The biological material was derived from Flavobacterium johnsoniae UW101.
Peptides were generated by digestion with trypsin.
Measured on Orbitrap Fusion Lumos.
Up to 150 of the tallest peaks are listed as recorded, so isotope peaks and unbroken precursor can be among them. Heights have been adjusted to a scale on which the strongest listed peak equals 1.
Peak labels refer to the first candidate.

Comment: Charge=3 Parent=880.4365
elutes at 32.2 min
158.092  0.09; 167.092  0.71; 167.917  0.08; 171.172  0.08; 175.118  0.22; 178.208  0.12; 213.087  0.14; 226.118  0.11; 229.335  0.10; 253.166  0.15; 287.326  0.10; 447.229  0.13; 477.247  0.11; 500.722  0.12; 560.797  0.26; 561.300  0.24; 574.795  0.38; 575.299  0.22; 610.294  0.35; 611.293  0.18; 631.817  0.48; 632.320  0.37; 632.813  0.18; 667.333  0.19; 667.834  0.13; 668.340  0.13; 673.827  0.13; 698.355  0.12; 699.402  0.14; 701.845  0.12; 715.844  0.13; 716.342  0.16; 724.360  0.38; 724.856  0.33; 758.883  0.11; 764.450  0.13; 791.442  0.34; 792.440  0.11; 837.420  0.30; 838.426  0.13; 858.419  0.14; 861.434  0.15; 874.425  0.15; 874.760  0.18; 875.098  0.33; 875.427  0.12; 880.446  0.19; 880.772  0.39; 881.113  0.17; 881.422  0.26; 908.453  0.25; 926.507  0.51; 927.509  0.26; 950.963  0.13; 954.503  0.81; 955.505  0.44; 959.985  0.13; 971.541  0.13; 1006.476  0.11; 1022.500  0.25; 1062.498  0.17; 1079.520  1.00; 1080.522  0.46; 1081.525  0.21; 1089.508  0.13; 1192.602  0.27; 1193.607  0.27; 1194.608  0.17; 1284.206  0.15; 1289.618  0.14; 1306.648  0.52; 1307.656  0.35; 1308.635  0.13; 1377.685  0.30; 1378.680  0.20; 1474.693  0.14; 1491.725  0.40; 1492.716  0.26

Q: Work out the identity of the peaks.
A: y1 = 175.118 | y4 = 447.229 | y5 = 610.294 | y7 = 837.420 | y8 = 908.453 | y9 = 1022.500 | y10 = 1079.520 | y11 = 1192.602 | y12 = 1306.648 | y13 = 1377.685 | y14 = 1491.725 | y17^2 = 1006.476 | b7 = 791.442 | b8 = 954.503 | b9^2 = 574.795 | b10^2 = 631.817 | b11^2 = 667.333 | b12^2 = 724.360 | y1-NH3 = 158.092 | y10-NH3 = 1062.498 | y12-NH3 = 1289.618 | y14-NH3 = 1474.693 | b2-NH3 = 253.166 | b12-NH3^2 = 715.844 | a8 = 926.507 | prec-H2O^3 = 874.425 | b9^2 isotope = 575.299 | y5 isotope = 611.293 | b10^2 isotope = 632.320 | b11^2 isotope = 667.834 | b11^2 2nd isotope = 668.340 | b12-NH3^2 isotope = 716.342 | b12^2 isotope = 724.856 | b7 isotope = 792.440 | y7 isotope = 838.426 | prec-H2O^3 isotope = 874.760 | prec-H2O^3 2nd isotope = 875.098 | prec-H2O^3 3rd isotope = 875.427 | a8 isotope = 927.509 | b8 isotope = 955.505 | y10 isotope = 1080.522 | y10 2nd isotope = 1081.525 | y11 isotope = 1193.607 | y11 2nd isotope = 1194.608 | y12 isotope = 1307.656 | y13 isotope = 1378.680 | y14 isotope = 1492.716

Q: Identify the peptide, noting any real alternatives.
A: IRLTGSYYH[Carbamidomethyl]NANLGNANIYSANR, 90%

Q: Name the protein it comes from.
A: Porin (Fjoh_1779, A5FJ03), residues 267 to 289.

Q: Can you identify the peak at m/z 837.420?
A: m/z 837.420 represents y7, namely the last 7 residues (NIYSANR), charge 1+.